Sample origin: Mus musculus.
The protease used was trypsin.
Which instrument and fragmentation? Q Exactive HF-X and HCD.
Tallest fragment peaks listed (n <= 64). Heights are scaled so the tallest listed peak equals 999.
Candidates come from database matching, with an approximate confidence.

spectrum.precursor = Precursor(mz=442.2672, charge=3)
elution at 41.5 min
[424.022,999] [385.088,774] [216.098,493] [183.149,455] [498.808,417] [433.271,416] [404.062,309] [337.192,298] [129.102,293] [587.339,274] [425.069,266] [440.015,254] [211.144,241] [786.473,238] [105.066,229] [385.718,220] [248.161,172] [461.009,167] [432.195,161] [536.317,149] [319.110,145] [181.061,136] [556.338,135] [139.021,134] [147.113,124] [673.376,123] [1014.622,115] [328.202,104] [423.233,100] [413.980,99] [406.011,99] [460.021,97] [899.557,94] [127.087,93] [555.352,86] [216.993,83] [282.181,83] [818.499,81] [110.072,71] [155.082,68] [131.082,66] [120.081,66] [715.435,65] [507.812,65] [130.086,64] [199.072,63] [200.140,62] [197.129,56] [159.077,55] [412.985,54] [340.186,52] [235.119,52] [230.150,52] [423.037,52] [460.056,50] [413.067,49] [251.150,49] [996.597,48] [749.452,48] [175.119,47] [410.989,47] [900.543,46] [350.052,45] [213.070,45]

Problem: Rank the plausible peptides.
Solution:
1. SQLPIAKPLETK	secure

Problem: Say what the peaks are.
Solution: 129.102 -> y1-H2O | 130.086 -> y1-NH3 | 147.113 -> y1 | 199.072 -> b2-NH3 | 216.098 -> b2 | 230.150 -> y2-H2O | 248.161 -> y2 | 282.181 -> internal-PIA | 340.186 -> internal-PLE | 498.808 -> y9 2+ | 555.352 -> y10 2+ | 587.339 -> y5 | 715.435 -> y6 | 786.473 -> y7 | 899.557 -> y8

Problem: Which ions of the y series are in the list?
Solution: y1, y2, y5, y6, y7, y8, y9 and y10.